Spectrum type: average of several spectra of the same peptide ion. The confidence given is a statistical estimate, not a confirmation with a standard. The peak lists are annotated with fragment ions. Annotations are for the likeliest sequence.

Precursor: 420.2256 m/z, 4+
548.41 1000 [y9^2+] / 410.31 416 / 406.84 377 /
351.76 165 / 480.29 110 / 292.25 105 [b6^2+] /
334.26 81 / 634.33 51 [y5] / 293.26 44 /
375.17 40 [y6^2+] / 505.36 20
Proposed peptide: KGVAINFVTNDDKEK
Confidence in the match: 60%

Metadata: The sample comes from Plasmodium falciparum. The data were collected using CID fragmentation. Low-resolution MS/MS; allow 0.5 m/z on fragment masses.